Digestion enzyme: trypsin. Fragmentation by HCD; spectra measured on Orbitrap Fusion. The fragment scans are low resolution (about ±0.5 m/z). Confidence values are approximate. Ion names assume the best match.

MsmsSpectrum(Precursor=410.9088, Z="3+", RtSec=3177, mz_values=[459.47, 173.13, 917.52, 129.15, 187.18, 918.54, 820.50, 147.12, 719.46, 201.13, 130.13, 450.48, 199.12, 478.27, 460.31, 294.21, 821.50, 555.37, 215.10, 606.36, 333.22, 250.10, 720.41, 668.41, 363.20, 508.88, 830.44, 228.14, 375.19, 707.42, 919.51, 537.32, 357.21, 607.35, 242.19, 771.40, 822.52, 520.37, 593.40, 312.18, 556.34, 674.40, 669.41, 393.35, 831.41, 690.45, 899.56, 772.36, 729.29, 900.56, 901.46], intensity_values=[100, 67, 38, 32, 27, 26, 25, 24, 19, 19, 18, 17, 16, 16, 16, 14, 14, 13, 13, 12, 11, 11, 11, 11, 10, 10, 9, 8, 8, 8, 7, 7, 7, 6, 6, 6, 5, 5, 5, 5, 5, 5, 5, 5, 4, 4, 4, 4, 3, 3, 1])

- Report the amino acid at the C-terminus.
  Lysine, symbol K.

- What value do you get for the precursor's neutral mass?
  Take the m/z, subtract 1.00728, multiply what remains by 3, and you get 1229.705 Da.

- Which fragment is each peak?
  147.12: y1; 250.10: y2; 363.20: y3; 478.27: y4; 606.36: y5; 719.46: y6; 820.50: y7; 917.52: y8; 459.47: y8^2; 508.88: y9^2; 215.10: b2; 129.15: y1-H2O; 899.56: y8-H2O; 450.48: y8-H2O^2; 393.35: b4-H2O; 187.18: a2; 720.41: y6 M+1; 821.50: y7 M+1; 900.56: y8-H2O M+1; 918.54: y8 M+1

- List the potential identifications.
  LTVPTLKDICK
Confidence: 99%